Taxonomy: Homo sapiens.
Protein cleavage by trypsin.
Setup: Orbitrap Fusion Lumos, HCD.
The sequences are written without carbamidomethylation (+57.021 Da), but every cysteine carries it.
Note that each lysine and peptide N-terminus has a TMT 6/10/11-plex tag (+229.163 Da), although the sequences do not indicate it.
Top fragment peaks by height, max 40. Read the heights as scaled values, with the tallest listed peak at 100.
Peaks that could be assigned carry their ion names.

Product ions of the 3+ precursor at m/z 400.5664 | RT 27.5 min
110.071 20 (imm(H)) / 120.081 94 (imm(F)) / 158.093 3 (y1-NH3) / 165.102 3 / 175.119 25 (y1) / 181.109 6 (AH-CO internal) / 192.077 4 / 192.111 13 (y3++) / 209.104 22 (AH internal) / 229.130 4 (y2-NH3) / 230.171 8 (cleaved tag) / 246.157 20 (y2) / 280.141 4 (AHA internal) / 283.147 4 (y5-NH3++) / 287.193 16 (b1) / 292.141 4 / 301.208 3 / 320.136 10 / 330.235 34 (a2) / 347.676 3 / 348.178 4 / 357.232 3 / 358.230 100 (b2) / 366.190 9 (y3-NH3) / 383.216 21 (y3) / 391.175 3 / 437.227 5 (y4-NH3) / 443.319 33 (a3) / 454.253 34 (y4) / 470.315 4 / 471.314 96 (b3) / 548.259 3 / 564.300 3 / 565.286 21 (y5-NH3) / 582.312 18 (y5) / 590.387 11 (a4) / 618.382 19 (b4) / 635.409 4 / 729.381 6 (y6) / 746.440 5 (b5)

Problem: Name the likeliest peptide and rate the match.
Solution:
#1 GALFQAHAR [confident]

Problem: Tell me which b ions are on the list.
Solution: b1, b2, b3, b4 and b5.